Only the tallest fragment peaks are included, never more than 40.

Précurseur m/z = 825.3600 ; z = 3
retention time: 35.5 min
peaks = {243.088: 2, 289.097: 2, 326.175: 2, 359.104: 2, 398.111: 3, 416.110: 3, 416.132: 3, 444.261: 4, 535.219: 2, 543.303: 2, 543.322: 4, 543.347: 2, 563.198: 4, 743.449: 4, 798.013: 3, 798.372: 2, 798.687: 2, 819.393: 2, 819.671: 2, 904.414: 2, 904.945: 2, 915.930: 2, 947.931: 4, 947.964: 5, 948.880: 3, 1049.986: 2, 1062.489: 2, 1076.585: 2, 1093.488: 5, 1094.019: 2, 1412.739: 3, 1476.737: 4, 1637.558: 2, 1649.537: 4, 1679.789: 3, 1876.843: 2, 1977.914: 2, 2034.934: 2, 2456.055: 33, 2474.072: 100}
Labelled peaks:
b2	289.097
b3-NH3	359.104
b4-NH3	416.132
y4	444.261
y5	543.322
b5-NH3	563.198
y7	743.449
precursor-NH3³⁺	819.671
y15²⁺	904.414
y16-CH4SO²⁺	915.930
y16²⁺	947.931
y18²⁺	1049.986
y19²⁺	1093.488
y12	1476.737
y16-H2O	1876.843
precursor	2474.072
Top candidate: QC(cam)SGFSESDERDWM(ox)SIVTPAR, 90%
Modified residues: carbamidomethylation on C2 and oxidation on M14
Chemical formula: C102H156N30O38S2
Calculated monoisotopic mass: 2473.0638 Da
Matched intensity: 62%
Backbone bonds with an ion: 8 of 20
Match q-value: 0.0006
Species: Mus musculus
Precursor neutral mass: 2473.058 Da

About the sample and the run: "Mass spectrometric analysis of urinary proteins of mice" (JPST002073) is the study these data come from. Sample source (organism): Mus musculus. Conditions of this sample: material: urine. For digestion, trypsin was used. For these measurements the instrument was TripleTOF 5600.